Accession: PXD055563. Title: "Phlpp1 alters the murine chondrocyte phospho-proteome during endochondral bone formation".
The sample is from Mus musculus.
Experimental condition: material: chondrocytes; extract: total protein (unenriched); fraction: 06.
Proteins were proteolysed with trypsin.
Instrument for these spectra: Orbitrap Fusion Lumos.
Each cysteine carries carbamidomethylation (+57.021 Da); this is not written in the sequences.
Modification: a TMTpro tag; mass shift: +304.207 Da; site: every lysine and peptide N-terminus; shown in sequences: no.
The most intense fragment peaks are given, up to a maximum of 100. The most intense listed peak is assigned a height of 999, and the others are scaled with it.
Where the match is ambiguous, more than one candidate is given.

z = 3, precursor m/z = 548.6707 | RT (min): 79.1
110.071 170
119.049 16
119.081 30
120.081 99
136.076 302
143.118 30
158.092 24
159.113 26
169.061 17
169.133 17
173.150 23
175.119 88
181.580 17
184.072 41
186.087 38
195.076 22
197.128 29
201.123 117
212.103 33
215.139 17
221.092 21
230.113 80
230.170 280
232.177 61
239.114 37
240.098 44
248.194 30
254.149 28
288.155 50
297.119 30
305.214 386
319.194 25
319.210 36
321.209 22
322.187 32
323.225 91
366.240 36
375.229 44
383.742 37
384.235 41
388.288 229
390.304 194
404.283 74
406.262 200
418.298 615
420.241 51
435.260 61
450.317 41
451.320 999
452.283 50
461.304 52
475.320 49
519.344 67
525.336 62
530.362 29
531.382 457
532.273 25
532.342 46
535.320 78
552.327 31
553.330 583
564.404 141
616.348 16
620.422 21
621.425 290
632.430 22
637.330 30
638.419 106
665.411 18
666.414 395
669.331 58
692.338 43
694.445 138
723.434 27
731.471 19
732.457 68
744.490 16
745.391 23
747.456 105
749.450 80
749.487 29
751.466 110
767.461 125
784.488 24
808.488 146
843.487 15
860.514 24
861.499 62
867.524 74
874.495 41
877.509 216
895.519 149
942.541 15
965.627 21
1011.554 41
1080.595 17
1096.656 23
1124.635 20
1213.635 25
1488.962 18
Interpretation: TFITQQGIK
Match confidence: very high
Not ruled out: none
Modifications: only the fixed ones; Calculated mass: 1642.9903 Da; Precursor mass error: -0.0 ppm; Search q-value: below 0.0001; Protein's organism: Mus musculus
Fragment assignments: 451.320 y1+ +K, 564.404 y2+ +I, 621.425 y3+ +G, 749.487 y4+ +Q, 406.262 b1+ +T, 553.330 b2+ +F, 666.414 b3+ +I, 767.461 b4+ +T, 895.519 b5+ +Q, 1080.595 b7+ +QG, 731.471 y4-H2O+, 732.457 y4-NH3+, 860.514 y5-NH3+, 535.320 b2-H2O+, 749.450 b4-H2O+, 877.509 b5-H2O+, 525.336 a2+, 638.419 a3+, 867.524 a5+, 120.081 imm. F, 305.214 intact tag